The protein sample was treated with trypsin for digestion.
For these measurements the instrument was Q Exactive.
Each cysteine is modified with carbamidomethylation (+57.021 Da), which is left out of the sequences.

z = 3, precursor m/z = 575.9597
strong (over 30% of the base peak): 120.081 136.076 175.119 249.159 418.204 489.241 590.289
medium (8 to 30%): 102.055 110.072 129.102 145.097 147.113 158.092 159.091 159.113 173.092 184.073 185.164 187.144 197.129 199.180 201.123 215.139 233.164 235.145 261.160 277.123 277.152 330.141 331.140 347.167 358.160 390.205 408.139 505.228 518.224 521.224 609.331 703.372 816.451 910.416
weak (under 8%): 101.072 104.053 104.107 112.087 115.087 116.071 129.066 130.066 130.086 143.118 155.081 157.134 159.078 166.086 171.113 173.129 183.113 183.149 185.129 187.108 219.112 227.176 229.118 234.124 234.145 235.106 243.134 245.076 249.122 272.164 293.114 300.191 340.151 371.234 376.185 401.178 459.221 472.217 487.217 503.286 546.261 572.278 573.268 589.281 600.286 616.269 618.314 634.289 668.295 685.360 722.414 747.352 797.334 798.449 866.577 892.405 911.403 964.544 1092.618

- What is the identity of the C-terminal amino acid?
  That is arginine (R).

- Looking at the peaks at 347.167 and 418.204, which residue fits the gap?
  The peaks are 71.037 apart, matching alanine (A) with residue mass 71.037.

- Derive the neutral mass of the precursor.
  The neutral mass is 1724.857 Da, from (m/z − 1.00728) × 3.

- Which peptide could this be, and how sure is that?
  LYEDLFELITAAGDR
Chance of being right: 99%
Also possible: n/a

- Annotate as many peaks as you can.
  101.07 [internal AG-CO]; 102.06 [imm. E]; 112.09 [imm. R-NH3]; 120.08 [imm. F]; 129.07 [internal AG]; 136.08 [imm. Y]; 145.10 [internal TA-CO]; 155.08 [internal TA-H2O]; 158.09 [y1-NH3]; 173.09 [internal TA]; 175.12 [y1]; 187.14 [internal IT-CO]; 197.13 [internal IT-H2O]; 199.18 [internal LI-CO]; 201.12 [internal DL-CO]; 215.14 [internal IT]; 227.18 [internal LI]; 229.12 [internal DL]; 233.16 [internal LF-CO]; 243.13 [internal EL]; 245.08 [internal ED]; 249.16 [a2]; 261.16 [internal LF]; 277.15 [b2]; 293.11 [internal YE]; 330.14 [y3-NH3]; 340.15 [internal EDL-H2O]; 347.17 [y3]; 358.16 [internal EDL]; 376.19 [internal DLF]; 390.21 [internal LFE]; 401.18 [y4-NH3]; 408.14 [internal YED]; 418.20 [y4]; 472.22 [y5-NH3]; 489.24 [y5]; 503.29 [internal LFEL]; 505.23 [internal EDLF]; 521.22 [b4]; 572.28 [y6-H2O]; 573.27 [y6-NH3]; 590.29 [y6]; 685.36 [y7-H2O]; 703.37 [y7]; 798.45 [y8-H2O]; 816.45 [y8]; 892.41 [b7-H2O]; 910.42 [b7]